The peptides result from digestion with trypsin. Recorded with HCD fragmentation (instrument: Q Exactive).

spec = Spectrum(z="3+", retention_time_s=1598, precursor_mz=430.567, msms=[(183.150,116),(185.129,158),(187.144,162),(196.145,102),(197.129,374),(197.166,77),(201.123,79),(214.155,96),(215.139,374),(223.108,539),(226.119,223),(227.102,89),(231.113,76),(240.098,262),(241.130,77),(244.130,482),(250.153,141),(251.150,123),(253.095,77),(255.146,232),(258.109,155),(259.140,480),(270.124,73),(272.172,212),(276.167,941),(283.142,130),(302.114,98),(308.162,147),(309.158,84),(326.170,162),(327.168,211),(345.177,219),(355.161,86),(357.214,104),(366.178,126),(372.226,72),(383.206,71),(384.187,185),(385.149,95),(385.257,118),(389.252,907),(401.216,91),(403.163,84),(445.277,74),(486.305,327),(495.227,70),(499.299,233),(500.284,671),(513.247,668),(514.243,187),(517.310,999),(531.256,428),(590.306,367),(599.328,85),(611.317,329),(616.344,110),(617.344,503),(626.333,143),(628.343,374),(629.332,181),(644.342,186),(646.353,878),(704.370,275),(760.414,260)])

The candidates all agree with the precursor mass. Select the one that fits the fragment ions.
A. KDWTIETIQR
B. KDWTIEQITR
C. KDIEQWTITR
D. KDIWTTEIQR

The answer is B. Count of matched b and y ions: 5 for A, 7 for B, 4 for C and 4 for D.

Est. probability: 99%
Fragment assignments:
* 276.167 = y2 +TR
* 389.252 = y3 +I
* 517.310 = y4 +Q
* 646.353 = y5 +E
* 244.130 = b2 +KD
* 531.256 = b4 +WT
* 644.342 = b5 +I
* 259.140 = y2-NH3
* 372.226 = y3-NH3
* 499.299 = y4-H2O
* 500.284 = y4-NH3
* 250.153 = y4-H2O^2
* 628.343 = y5-H2O
* 629.332 = y5-NH3
* 226.119 = b2-H2O
* 227.102 = b2-NH3
* 513.247 = b4-H2O
* 626.333 = b5-H2O
* 616.344 = a5
* 187.144 = internal-TI-CO
* 197.129 = internal-TI-H2O
* 215.139 = internal-TI
* 240.098 = internal-EQ-H2O
* 258.109 = internal-EQ
* 302.114 = internal-DW
* 383.206 = internal-WTI-H2O
* 385.149 = internal-DWT-H2O
* 401.216 = internal-WTI
* 403.163 = internal-DWT